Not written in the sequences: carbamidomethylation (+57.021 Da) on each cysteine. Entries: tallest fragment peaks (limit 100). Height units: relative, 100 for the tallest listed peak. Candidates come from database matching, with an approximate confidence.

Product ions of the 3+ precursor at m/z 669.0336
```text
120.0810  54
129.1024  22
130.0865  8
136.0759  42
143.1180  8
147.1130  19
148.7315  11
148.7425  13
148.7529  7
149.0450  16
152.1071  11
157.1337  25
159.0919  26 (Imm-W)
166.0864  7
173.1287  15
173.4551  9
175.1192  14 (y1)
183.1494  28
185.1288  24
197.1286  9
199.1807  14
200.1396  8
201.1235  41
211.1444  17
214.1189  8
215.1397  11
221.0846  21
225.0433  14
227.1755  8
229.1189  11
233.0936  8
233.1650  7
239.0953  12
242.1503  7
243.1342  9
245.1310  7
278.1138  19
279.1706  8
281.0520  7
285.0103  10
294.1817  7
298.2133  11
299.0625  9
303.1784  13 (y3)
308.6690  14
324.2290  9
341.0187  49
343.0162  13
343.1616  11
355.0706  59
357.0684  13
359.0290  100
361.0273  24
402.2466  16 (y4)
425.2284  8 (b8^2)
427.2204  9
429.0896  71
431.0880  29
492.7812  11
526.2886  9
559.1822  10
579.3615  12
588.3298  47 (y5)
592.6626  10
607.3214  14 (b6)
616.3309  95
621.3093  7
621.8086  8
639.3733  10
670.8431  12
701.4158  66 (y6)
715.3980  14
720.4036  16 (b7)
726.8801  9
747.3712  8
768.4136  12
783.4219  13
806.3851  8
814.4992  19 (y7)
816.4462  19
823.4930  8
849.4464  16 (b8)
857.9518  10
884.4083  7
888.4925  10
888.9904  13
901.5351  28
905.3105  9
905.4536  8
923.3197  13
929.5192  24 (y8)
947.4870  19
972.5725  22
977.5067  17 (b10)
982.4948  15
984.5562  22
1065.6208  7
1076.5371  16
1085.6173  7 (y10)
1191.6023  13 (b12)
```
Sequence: AHVLDALEAGVDILWVGAR
P(correct): 0.99
Chemical formula: C91H145N25O26; Monoisotopic mass: 2004.0793 Da; Mass error: -0.1 ppm; Bonds covered: 12 of 18

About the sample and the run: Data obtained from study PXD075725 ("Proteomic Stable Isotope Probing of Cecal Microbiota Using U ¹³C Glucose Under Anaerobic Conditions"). Sample conditions: organism: mouse cecal microbiota; treatment: 100% U-13C glucose labelling; medium: deoxygenated M9 medium with 0.3 g/L sodium thioglycolate; setting: anaerobic incubation. Enzyme: trypsin. Spectra from Orbitrap Fusion Lumos, fragmentation method HCD.